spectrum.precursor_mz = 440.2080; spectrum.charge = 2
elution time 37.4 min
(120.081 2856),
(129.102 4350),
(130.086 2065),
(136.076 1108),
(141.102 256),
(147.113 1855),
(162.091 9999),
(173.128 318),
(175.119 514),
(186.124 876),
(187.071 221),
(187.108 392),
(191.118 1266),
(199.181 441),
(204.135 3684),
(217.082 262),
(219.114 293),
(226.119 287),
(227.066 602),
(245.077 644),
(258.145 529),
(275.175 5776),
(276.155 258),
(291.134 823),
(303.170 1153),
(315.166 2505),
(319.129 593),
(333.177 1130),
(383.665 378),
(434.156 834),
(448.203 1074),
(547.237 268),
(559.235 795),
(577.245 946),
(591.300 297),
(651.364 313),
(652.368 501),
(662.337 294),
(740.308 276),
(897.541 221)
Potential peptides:
  [Delta:H(2)C(2)]-IYEDEGK	probable, 90%
Mods: an acetaldehyde adduct on the N-terminus
Calculated mass: 878.4022 Da
Precursor mass error: -0.8 ppm
Matched intensity: 58%
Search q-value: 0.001
Protein match: LysM domain protein (TDE_0018, Q73RR7)
Neutral mass: 878.401 Da
Identified fragments: y1 at 147.11, y2 at 204.14, y3 at 333.18, y4 at 448.20, y5 at 577.25, y6 at 740.31, b2 at 303.17, b4 at 547.24, y1-H2O at 129.10, y1-NH3 at 130.09, y2-H2O at 186.12, y2-NH3 at 187.11, y3-H2O at 315.17, y5-H2O at 559.24, a2 at 275.18, int(EG) at 187.07, int(ED-CO) at 217.08, int(ED-H2O) at 227.07, int(ED) at 245.08, imm Y at 136.08

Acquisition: The sample was sourced from Treponema denticola ATCC 35405. The sample: strain: ATCC 35405. Peptides were generated by digestion with trypsin. MS used: Q Exactive.